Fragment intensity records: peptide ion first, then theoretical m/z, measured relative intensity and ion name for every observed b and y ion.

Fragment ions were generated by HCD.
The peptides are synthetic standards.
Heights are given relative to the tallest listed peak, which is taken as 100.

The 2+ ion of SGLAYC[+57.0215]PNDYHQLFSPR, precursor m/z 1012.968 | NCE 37
145.061	4	b2
175.119	15	y1
258.145	100	b3
272.172	24	y2
329.182	42	b4
359.204	30	y3
492.245	10	b5
506.272	25	y4
524.272	3	y8++
619.356	27	y5
687.333	11	y11++
747.415	35	y6
767.349	4	y12++
884.474	30	y7
1047.537	60	y8
1162.564	14	y9
1276.607	10	y10
1373.660	92	y11
1533.690	24	y12
1696.754	8	y13

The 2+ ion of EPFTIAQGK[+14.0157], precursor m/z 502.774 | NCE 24
161.128	1	y1
218.150	15	y2
227.103	2	b2
265.668	1	y5++
316.192	2	y6++
346.208	14	y3
389.727	21	y7++
417.246	100	y4
438.253	9	y8++
530.330	47	y5
631.377	33	y6
778.446	24	y7

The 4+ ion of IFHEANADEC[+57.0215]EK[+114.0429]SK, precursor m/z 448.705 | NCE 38
147.113	30	y1
234.145	100	y2
261.160	4	b2
264.134	3	b4++
299.653	2	b5++
356.674	10	b6++
383.182	6	y5++
392.193	3	b7++
398.219	57	b3
449.706	9	b8++
476.283	79	y3
505.216	5	y7++
527.261	30	b4
598.298	25	b5
605.325	33	y4
712.341	23	b6
765.356	23	y5
783.378	12	b7
894.399	5	y6
898.405	14	b8
1009.425	3	y7
1027.448	3	b9
1080.463	1	y8

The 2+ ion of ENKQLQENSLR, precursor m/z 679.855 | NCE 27
175.119	18	y1
244.093	8	b2
288.203	5	y2
371.198	4	b6++
372.188	11	b3
375.235	11	y3
489.278	26	y4
494.265	2	y8++
500.246	26	b4
558.312	85	y9++
613.330	12	b5
615.333	47	y10++
618.321	44	y5
741.389	5	b6
746.379	81	y6
859.463	100	y7
870.432	5	b7
984.474	2	b8
987.522	90	y8
1115.617	9	y9

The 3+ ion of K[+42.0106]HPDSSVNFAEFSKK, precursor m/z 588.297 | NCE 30
147.113	13	y1
260.629	1	b4++
275.208	11	y2
308.172	100	b2
347.661	2	b6++
355.198	5	y6++
362.240	18	y3
397.196	1	b7++
428.732	6	y7++
454.217	6	b8++
485.753	3	y8++
509.308	28	y4
520.251	8	b4
527.751	4	b9++
607.283	9	b5
638.351	35	y5
694.315	41	b6
709.388	47	y6
728.359	5	y13++
793.384	19	b7
856.456	21	y7
907.427	29	b8
970.499	17	y8
1054.495	2	b9

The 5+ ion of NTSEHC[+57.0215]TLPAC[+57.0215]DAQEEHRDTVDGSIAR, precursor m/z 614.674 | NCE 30
175.119	8	y1
216.098	8	b2
503.294	19	y5
613.815	15	y11++
618.321	12	y6
653.626	15	y17+++
677.305	12	y18+++
678.337	12	y12++
709.656	100	y19+++
742.858	19	y13++
747.350	4	y20+++
806.887	12	y14++
830.310	12	b7
842.406	15	y15++
899.919	15	y16++
943.394	4	b8
979.935	19	y17++
1015.453	15	y18++
1063.980	4	y19++

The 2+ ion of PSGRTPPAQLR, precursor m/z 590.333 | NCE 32
175.119	84	y1
185.092	14	b2
242.114	4	b3
288.203	7	y2
298.661	5	b6++
341.206	4	y6++
382.706	6	b8++
391.730	5	y7++
398.215	44	b4
446.735	28	b9++
469.780	4	y8++
498.291	13	y9++
499.262	28	b5
503.277	9	b10++
541.807	7	y10++
584.352	11	y5
681.404	100	y6
764.405	20	b8
782.452	58	y7
892.464	36	b9
1005.548	29	b10

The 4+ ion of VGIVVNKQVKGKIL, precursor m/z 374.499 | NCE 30
132.102	35	y1
157.097	10	b2
245.186	25	y2
270.181	41	b3
369.250	6	b4
373.281	4	y3
409.271	27	y11+++
430.302	20	y4
457.313	18	y8++
465.973	8	y13+++
514.335	66	y9++
558.397	27	y5
563.869	100	y10++
613.403	90	y11++
657.466	16	y6
785.524	16	y7
913.619	10	y8
1027.662	15	y9

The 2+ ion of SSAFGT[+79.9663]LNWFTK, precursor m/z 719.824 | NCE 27
147.113	32	y1
175.071	26	b2
246.108	63	b3
248.160	34	y2
393.177	32	b4
395.229	33	y3
581.308	34	y4
597.273	68	y9++
632.792	39	y10++
695.351	83	y5
808.435	43	y6
1046.471	100	y8
1193.539	55	y9

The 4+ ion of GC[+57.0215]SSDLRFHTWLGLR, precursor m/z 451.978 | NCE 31
175.119	27	y1
218.059	23	b2
229.658	2	y4++
288.203	6	y2
345.224	70	y3
373.221	5	y6++
433.588	33	y10+++
458.309	100	y4
471.930	2	y11+++
500.941	9	y12+++
515.285	4	y8++
529.951	62	y13+++
530.735	2	b9++
581.259	2	b10++
583.295	7	y14+++
593.336	6	y9++
644.388	57	y5
649.878	26	y10++
707.391	30	y11++
745.436	32	y6
750.907	17	y12++
794.423	3	y13++
1029.563	2	y8

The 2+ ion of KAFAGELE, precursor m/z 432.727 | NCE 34
148.060	100	y1
200.139	3	b2
261.145	21	y2
347.208	6	b3
418.245	6	b4
475.266	7	b5
604.309	31	b6
717.393	7	b7

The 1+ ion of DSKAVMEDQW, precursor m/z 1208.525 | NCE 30
331.161	20	b3
333.156	11	y2
402.198	100	b4
448.183	9	y3
501.267	98	b5
632.307	30	b6
708.266	11	y5
761.350	30	b7
876.377	40	b8
1004.435	19	b9
1006.466	12	y8
1093.498	9	y9

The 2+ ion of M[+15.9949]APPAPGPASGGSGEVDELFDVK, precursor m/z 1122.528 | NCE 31
147.113	4	y1
219.080	2	b2
246.181	8	y2
316.133	5	b3
361.208	3	y3
413.185	3	b4
484.222	6	b5
508.277	5	y4
581.275	2	b6
750.403	4	y6
803.883	2	y16++
865.430	3	y7
880.921	22	y18++
916.439	4	y19++
964.499	1	y8
964.965	4	y20++
1013.492	100	y21++
1150.563	2	y10
1294.616	2	y12
1351.638	3	y13
1438.670	2	y14
1606.760	3	y16
1760.834	22	y18
1831.871	2	y19
1928.924	2	y20